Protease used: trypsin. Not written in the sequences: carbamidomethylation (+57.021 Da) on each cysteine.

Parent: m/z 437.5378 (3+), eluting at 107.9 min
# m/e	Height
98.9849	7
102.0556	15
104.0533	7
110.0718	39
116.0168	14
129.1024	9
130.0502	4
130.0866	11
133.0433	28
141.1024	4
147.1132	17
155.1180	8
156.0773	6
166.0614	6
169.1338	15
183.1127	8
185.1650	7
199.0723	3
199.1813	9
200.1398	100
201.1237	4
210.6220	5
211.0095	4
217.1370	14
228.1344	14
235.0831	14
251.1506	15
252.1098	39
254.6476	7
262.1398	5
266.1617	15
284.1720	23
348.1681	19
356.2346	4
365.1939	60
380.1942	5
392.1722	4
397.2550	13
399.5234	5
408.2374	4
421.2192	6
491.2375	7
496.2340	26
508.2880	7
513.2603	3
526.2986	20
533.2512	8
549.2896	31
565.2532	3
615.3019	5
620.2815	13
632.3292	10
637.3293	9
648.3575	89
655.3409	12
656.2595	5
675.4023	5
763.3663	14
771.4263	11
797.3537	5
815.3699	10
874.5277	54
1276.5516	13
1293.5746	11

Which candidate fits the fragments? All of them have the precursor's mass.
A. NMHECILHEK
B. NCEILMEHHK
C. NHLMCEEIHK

Choose C, NHLMCEEIHK.

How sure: high, 99%
Assignments: 147.1132 = y1 | 284.1720 = y2 | 397.2550 = y3 | 526.2986 = y4 | 655.3409 = y5 | 815.3699 = y6 | 399.5234 = y9(3+) | 252.1098 = b2 | 365.1939 = b3 | 496.2340 = b4 | 656.2595 = b5 | 129.1024 = y1-H2O | 130.0866 = y1-NH3 | 266.1617 = y2-H2O | 508.2880 = y4-H2O | 254.6476 = y4-H2O(2+) | 637.3293 = y5-H2O | 797.3537 = y6-H2O | 235.0831 = b2-NH3 | 348.1681 = b3-NH3 | 380.1942 = int EIH | 102.0556 = immonium E | 104.0533 = immonium M | 110.0718 = immonium H | 133.0433 = immonium C(cam)